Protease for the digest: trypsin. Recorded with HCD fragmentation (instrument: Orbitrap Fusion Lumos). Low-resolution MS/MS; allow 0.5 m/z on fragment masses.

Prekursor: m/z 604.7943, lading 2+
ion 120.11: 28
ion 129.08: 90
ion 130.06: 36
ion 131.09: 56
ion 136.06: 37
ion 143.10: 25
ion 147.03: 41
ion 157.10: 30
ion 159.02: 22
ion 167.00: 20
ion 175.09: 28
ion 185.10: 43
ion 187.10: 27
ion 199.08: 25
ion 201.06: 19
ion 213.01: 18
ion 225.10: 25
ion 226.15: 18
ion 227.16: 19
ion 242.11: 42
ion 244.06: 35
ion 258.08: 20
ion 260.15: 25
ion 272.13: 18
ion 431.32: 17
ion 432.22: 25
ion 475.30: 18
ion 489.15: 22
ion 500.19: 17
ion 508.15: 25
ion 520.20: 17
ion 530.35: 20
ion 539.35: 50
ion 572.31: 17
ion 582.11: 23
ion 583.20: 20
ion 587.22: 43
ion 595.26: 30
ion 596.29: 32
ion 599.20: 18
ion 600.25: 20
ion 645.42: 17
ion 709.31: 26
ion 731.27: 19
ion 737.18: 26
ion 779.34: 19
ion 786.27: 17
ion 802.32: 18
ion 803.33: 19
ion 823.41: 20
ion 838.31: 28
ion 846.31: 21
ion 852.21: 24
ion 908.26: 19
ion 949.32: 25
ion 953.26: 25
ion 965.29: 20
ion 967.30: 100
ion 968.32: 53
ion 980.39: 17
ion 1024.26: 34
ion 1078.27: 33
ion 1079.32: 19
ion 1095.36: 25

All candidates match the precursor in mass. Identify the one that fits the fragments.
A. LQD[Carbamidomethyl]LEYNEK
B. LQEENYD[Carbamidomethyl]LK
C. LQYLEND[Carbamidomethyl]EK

Option: B; peptide: LQEENYD[Carbamidomethyl]LK. b and y ions matched: 4 for A, 11 for B and 4 for C.

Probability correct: 90%
Fragment ions:
* 129.08 = y1-H2O
* 136.06 = imm. Y
* 147.03 = y1
* 225.10 = b2-NH3
* 242.11 = b2
* 260.15 = y2
* 432.22 = y3
* 500.19 = b4
* 595.26 = y4
* 709.31 = y5
* 838.31 = y6
* 949.32 = b7
* 967.30 = y7
* 968.32 = y7 13C
* 1095.36 = y8